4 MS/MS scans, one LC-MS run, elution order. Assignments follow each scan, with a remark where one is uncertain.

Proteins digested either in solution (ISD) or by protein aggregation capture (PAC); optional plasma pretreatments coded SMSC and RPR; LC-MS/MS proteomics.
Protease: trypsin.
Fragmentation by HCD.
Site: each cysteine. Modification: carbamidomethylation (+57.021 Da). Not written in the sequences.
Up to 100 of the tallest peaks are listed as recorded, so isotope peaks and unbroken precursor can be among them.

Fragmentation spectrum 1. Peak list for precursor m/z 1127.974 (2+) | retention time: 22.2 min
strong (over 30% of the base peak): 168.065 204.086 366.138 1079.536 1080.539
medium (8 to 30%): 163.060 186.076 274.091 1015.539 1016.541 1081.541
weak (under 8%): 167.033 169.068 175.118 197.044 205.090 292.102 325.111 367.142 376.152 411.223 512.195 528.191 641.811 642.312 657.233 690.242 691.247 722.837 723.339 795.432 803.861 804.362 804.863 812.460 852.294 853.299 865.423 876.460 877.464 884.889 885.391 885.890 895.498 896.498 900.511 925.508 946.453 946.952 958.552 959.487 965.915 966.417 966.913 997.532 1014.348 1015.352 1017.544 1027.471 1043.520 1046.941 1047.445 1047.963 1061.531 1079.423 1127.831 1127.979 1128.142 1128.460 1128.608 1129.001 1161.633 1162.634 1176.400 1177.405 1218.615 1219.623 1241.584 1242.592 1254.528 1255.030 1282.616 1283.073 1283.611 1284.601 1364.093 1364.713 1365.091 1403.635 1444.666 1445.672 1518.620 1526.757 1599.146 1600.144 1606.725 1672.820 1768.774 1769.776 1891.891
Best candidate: DLM[+15.9949]VINR carrying about 1378 Da of N-glycan of unsettled composition
Match confidence: 90%
Neutral mass: 2253.933 Da
Ions assigned: 175.118 = y1 +R, 376.152 = b3 +DLM[+15.9949], 411.223 = b4-CH4SO, 168.065 = HexNAc-2H2O, 186.076 = HexNAc-H2O, 204.086 = HexNAc, 366.138 = HexHexNAc, 528.191 = Hex2HexNAc, 641.811 = Y2^2+, 722.837 = Y3^2+, 803.861 = Y4^2+, 876.460 = Y0, 884.889 = Y5^2+, 1079.536 = Y1, 1282.616 = Y2, 1444.666 = Y3, 1606.725 = Y4, 1768.774 = Y5, 1127.979 = p^2+, 169.068 = HexNAc-2H2O isotope, 205.090 = HexNAc isotope, 367.142 = HexHexNAc isotope, 642.312 = Y2^2+ isotope, 723.339 = Y3^2+ isotope, 804.362 = Y4^2+ isotope, 804.863 = Y4^2+ 2nd isotope, 877.464 = Y0 isotope, 885.391 = Y5^2+ isotope, 885.890 = Y5^2+ 2nd isotope, 1080.539 = Y1 isotope, 1081.541 = Y1 2nd isotope, 1283.611 = Y2 isotope, 1445.672 = Y3 isotope, 1769.776 = Y5 isotope

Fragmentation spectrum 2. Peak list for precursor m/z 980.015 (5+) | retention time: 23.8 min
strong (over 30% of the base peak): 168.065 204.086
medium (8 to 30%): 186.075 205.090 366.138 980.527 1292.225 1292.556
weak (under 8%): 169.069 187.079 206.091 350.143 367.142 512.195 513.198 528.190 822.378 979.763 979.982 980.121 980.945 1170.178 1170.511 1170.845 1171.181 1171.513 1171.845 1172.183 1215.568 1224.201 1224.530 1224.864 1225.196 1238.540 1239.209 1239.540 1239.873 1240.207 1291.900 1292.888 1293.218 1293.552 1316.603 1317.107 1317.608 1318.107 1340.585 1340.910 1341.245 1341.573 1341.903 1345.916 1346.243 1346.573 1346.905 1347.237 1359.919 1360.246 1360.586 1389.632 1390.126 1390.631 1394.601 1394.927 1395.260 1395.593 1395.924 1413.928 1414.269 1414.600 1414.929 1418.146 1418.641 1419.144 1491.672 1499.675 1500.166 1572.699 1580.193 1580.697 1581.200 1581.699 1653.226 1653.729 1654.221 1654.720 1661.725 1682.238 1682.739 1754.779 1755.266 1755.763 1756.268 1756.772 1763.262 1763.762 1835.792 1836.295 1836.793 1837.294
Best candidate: unknown
Neutral mass: 4895.039 Da

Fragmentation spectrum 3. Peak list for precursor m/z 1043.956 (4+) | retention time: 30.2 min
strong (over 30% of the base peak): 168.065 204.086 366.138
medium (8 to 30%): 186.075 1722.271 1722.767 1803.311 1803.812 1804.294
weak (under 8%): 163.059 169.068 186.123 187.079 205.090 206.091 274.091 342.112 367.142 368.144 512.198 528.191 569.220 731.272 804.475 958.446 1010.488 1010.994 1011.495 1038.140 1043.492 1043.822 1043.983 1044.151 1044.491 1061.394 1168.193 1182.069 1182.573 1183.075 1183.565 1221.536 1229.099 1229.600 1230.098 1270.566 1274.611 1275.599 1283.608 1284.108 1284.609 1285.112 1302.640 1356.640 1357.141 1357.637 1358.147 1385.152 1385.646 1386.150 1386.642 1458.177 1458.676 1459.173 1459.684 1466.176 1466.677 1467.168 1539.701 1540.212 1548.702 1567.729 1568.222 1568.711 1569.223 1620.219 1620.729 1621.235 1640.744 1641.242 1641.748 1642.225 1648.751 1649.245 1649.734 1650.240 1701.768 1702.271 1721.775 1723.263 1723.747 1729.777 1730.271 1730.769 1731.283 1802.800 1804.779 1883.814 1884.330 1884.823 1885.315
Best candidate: unidentified
Neutral mass: 4171.795 Da

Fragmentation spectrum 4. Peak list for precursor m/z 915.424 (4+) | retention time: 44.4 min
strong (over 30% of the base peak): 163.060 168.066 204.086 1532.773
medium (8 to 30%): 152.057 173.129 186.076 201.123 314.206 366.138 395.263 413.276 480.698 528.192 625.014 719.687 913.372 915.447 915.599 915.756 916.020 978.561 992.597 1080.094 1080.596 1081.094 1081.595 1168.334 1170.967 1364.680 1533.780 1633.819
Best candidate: not identified
Neutral mass: 3657.667 Da